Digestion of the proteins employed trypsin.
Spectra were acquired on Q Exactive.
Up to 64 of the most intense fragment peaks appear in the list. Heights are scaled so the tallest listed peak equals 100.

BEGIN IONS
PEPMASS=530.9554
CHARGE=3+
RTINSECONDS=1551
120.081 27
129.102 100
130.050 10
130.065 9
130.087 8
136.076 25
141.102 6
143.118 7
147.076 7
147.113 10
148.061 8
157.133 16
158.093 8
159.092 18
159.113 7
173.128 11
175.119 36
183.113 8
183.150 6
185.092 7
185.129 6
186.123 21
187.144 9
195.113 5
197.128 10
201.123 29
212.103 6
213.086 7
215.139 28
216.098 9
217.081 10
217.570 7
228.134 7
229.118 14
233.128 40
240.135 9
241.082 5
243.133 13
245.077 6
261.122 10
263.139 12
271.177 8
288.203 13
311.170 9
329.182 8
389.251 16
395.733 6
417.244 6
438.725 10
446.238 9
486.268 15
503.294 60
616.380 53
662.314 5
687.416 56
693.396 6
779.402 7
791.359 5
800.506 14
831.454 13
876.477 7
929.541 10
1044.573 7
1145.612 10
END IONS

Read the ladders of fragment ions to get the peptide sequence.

The neutral mass is 1589.844 Da for the 3+ precursor at m/z 530.9554.

y ladder, read from the C-terminal end, beginning with water plus a proton (19.018):
y1 175.119: +156.101 = R
y2 288.203: +113.084 = L/I
y3 389.251: +101.048 = T
y4 503.294: +114.043 = N
y5 616.380: +113.086 = L/I
y6 687.416: +71.036 = A
y7 800.506: +113.090 = L/I
y8 929.541: +129.035 = E
y9 1044.573: +115.032 = D
y10 1145.612: +101.039 = T
The last y ion falls 445.24 short of MH+, which corresponds to a stretch of undetermined residues

The b series goes from the N-terminus, and its starting value is a proton (1.007):
b2 261.122: +260.115 = a gap that could be L/I + M(+15.99), or P + Y
b4 446.238: +185.116 = a gap that could be G + K
b6 662.314: +216.076 = a gap that could be C + L/I, or D + T, or E + S
b7 791.359: +129.045 = E

From these steps alone: [gap 260.115][gap 185.116]TDELALNTLR. Each L may be isoleucine.

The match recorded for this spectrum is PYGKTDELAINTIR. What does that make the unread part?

Gap 260.115 -> PY (260.116)
Gap 185.116 -> GK (185.116)
Calculated mass 1589.841 Da; observed 1589.844 Da.

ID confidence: 0.99
Peak identities: 136.08 imm(Y); 157.13 internal-LA-CO; 158.09 y1-NH3; 175.12 y1; 185.13 internal-LA; 186.12 y3-H2O 2+; 187.14 internal-TI-CO; 197.13 internal-TI-H2O; 215.14 internal-TI; 216.10 internal-NT; 217.08 internal-TD; 228.13 internal-IN; 233.13 a2; 243.13 internal-EL; 245.08 internal-DE; 261.12 b2; 271.18 y2-NH3; 288.20 y2; 311.17 internal-INT-H2O; 329.18 internal-INT; 389.25 y3; 446.24 b4; 486.27 y4-NH3; 503.29 y4; 616.38 y5; 662.31 b6; 687.42 y6; 791.36 b7; 800.51 y7; 929.54 y8; 1044.57 y9; 1145.61 y10